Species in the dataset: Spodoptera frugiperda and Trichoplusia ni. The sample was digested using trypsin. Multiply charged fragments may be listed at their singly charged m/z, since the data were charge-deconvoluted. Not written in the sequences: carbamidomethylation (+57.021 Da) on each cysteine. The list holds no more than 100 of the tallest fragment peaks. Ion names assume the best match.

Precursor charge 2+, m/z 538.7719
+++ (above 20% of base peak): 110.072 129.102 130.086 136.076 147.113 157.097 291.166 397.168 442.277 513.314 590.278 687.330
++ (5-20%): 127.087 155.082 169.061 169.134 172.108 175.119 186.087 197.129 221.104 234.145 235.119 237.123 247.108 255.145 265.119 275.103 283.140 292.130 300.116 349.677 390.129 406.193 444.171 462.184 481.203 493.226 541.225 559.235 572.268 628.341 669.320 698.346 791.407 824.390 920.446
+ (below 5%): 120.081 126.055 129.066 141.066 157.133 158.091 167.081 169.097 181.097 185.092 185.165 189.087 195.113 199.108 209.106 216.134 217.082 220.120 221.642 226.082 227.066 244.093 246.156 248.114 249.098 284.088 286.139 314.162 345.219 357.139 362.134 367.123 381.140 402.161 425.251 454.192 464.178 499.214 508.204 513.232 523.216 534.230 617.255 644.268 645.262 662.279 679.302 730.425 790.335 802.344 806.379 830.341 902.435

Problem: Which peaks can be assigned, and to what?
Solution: 129.102 -> a2, 136.076 -> immonium Y, 157.097 -> b2, 158.091 -> y1-NH3, 175.119 -> y1, 246.156 -> y2, 286.139 -> b3, 425.251 -> y4-NH3, 442.277 -> y4, 513.314 -> y5, 617.255 -> b6-H2O, 628.341 -> y6, 791.407 -> y7, 920.446 -> y8

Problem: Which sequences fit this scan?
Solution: GVEYDAPVAR, probability 0.99

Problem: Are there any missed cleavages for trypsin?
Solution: Count: 0.

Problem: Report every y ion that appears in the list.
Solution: y1, y2, y4, y5, y6, y7 and y8.